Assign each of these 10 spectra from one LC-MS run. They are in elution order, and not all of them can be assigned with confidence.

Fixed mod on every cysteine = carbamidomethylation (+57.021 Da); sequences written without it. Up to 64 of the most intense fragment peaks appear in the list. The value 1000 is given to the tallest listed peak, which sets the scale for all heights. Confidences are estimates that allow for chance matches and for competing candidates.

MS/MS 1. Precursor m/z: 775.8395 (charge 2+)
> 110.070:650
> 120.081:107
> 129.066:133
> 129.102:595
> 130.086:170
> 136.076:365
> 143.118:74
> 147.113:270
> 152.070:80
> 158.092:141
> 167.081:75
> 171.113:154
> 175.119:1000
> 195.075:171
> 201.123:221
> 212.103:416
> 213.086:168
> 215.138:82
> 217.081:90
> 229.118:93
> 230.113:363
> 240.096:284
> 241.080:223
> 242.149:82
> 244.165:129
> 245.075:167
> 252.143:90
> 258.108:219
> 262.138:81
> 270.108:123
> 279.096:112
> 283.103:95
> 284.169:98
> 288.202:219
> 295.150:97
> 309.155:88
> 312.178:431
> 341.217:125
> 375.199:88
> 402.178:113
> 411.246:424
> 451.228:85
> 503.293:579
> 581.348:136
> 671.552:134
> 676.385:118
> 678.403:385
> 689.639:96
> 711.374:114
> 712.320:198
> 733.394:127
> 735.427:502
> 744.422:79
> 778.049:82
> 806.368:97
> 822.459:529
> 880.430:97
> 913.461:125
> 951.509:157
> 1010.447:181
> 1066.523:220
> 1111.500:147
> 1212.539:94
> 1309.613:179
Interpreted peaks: -
Ranking: unknown

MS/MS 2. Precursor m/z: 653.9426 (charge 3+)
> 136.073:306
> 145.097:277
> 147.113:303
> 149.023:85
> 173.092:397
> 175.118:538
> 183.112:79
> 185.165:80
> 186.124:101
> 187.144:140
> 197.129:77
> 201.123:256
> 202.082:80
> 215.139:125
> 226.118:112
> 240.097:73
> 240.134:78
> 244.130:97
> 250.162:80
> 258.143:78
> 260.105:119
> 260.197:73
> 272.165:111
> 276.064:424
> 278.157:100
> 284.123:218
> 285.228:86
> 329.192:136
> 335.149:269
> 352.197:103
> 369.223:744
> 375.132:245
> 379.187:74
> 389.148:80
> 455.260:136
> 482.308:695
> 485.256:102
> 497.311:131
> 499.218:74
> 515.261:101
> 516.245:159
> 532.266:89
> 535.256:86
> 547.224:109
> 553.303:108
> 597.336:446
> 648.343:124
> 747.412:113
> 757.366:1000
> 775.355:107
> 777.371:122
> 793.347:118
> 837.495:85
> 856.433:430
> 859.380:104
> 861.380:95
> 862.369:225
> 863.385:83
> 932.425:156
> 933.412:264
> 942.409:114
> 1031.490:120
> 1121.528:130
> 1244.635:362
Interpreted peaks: -
Ranking: none found

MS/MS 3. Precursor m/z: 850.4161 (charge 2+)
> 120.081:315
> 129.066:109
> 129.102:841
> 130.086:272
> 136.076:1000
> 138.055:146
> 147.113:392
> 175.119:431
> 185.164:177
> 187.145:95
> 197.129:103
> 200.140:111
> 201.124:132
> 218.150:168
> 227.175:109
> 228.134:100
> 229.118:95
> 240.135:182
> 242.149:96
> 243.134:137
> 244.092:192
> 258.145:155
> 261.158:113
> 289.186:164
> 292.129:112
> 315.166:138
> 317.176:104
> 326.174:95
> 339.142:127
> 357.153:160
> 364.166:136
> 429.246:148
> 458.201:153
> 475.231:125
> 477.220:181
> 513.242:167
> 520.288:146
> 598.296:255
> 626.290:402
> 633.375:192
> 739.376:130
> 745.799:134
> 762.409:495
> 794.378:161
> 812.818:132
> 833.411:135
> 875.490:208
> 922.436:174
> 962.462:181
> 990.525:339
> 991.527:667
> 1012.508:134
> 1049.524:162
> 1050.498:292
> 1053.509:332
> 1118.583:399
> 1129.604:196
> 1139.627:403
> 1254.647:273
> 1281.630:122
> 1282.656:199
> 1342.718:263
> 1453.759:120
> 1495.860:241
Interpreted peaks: -
Ranking: no confident match
A peptide near this m/z would explain some peaks: RTYVLEIDQYQAAK, 2+, precursor 849.44. Ions: 147.113 = y1; 218.150 = y2; 289.186 = y3; 520.288 = b4; 633.375 = b5; 762.409 = b6; 990.525 = b8; 1118.583 = b9

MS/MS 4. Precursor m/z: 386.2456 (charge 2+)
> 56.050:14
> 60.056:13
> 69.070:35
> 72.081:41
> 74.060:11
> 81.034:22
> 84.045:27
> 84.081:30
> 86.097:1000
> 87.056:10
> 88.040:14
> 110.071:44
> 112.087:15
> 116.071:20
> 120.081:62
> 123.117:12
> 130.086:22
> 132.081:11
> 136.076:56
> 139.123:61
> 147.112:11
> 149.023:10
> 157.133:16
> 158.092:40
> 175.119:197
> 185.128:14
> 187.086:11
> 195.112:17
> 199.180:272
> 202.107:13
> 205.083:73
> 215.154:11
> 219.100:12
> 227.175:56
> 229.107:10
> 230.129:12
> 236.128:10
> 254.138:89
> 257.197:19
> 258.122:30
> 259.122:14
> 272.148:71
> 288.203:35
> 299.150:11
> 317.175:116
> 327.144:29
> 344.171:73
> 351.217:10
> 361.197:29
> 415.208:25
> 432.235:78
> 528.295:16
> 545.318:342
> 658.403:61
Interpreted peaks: -
Ranking: no confident match

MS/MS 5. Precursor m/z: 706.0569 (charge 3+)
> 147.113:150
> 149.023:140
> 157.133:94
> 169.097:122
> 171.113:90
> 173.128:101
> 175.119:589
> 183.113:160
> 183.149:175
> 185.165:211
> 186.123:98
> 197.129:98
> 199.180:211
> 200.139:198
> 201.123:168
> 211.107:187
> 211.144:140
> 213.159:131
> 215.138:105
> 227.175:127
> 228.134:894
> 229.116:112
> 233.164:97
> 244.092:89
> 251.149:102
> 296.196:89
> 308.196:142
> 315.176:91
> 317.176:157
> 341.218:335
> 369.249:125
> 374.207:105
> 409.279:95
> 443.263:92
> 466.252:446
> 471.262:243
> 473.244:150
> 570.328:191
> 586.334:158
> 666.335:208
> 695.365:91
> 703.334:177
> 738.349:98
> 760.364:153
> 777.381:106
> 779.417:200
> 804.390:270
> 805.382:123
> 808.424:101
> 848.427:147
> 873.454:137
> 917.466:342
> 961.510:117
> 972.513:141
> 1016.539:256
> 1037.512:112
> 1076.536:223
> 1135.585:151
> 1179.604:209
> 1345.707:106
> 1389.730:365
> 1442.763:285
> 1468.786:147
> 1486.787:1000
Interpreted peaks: -
Ranking: no confident match

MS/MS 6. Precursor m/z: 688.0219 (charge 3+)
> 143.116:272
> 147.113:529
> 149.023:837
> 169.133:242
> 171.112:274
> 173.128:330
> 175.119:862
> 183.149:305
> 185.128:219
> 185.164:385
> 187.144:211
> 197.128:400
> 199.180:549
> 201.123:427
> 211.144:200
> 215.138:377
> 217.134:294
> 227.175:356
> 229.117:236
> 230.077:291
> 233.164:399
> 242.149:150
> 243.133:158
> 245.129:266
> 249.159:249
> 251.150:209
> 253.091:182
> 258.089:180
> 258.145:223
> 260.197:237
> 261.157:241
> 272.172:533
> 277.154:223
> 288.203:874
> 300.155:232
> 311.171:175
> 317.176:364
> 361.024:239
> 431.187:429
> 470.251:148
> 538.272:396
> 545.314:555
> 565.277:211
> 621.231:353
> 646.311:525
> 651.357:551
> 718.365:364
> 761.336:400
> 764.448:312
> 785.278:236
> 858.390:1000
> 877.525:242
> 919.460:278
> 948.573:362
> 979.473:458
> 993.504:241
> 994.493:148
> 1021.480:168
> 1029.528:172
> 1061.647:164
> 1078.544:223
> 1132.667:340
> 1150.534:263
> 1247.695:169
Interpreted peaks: 175.119 = y1 +R; 288.203 = y2 +L; 646.311 = y6; 718.365 = b7; 979.473 = b9 +FN; 311.171 = b4-17; 538.272 = b10-17^2
Ranking:
1. KGAAGFWFNLLPNGEGDLR - 80%
2. anything else - 20%

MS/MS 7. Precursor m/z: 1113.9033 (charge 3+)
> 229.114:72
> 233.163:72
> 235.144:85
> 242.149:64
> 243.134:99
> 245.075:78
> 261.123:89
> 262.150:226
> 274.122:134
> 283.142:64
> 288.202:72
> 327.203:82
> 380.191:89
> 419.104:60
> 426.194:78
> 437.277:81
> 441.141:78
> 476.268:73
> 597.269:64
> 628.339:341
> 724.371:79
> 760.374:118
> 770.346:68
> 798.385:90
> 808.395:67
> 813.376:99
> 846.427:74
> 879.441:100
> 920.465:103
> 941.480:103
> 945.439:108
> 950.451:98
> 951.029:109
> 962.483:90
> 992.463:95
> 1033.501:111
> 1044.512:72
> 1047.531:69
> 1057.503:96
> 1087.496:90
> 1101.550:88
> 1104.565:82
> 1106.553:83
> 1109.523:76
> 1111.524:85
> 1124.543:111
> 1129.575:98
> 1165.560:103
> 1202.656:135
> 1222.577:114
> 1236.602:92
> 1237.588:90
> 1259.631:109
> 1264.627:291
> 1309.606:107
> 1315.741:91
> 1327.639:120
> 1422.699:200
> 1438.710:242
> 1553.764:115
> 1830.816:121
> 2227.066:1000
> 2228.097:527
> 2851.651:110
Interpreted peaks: -
Ranking: unassigned

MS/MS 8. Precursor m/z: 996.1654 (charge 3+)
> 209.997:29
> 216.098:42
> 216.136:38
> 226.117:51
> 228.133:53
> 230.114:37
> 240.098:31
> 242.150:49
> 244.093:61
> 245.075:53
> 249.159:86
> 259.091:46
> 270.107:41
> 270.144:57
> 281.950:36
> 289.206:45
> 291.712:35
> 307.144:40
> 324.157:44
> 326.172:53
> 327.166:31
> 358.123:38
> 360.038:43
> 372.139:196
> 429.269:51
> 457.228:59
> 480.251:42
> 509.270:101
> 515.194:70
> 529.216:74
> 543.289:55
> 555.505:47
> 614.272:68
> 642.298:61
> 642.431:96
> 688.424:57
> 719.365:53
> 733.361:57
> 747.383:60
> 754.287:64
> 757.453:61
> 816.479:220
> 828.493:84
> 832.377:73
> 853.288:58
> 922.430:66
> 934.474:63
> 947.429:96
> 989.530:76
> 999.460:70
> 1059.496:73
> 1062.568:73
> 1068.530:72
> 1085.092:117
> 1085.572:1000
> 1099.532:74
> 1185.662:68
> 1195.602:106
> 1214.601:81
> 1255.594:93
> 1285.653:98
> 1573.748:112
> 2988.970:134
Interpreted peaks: -
Ranking: no peptide assigned

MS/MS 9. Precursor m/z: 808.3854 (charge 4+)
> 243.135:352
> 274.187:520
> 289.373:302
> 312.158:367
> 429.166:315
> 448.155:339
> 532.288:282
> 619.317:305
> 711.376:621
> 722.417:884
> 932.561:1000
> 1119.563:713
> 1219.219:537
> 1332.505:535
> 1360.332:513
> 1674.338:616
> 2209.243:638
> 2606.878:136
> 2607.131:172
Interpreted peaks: -
Ranking: no peptide assigned

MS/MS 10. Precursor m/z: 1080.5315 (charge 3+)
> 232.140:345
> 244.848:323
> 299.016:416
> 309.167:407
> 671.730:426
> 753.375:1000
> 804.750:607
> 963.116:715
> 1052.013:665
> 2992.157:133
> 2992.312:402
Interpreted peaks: -
Ranking: no confident match

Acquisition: Species: Schistosoma mansoni. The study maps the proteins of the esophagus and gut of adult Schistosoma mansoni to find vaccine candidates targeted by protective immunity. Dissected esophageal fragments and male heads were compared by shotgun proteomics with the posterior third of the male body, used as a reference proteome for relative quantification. Sample conditions: material: male posterior third (back end); time: adult, 45 days after mouse infection; sex: male. Protein cleavage by trypsin.